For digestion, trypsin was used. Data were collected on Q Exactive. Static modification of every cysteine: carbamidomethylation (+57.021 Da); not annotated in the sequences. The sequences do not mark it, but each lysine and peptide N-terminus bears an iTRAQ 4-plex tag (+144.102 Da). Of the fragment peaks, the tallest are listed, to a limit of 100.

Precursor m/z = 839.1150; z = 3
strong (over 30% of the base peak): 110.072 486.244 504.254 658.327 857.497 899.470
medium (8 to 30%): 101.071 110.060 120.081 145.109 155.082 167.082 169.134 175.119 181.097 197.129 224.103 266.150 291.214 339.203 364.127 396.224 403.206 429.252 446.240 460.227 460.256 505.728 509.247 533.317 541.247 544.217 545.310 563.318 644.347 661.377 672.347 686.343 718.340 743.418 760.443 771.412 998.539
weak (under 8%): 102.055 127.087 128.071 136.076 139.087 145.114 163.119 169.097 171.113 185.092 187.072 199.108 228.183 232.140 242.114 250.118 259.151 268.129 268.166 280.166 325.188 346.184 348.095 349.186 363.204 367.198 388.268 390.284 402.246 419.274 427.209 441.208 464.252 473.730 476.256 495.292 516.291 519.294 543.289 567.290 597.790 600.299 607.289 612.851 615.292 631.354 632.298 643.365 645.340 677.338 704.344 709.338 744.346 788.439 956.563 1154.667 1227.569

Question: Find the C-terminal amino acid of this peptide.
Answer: That is lysine (K).

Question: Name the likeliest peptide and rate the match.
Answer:
- NSGTPGLQVPVS(+79.97)PTVPVQNQK - confident

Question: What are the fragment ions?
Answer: y6 = 857.497, b4 = 504.254, b8 = 899.470, b6 = 658.327, b4-H2O = 486.244, y1 = 291.214, b7 = 771.412, y3 = 533.317, internal PGLQ = 396.224, y4 = 661.377, internal PVS(+79.97) = 364.127, whole tag = 145.109, Q immonium = 101.071, y4-NH3 = 644.347, y6++ = 429.252, b9 = 998.539, y5-NH3 = 743.418, b3 = 403.206, y5 = 760.443, internal QVP = 325.188, y2-NH3 = 402.246, y2 = 419.274, internal PGLQV = 495.292, b1 = 259.151, internal PGL = 268.166, a4 = 476.256, y9 = 1154.667, y7 = 956.563, internal PVQNQ = 567.290, y4-H2O = 643.365, b2 = 346.184, y3-NH3 = 516.291

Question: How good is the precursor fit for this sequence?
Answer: +5.8 ppm, based on a calculated m/z of 839.1102.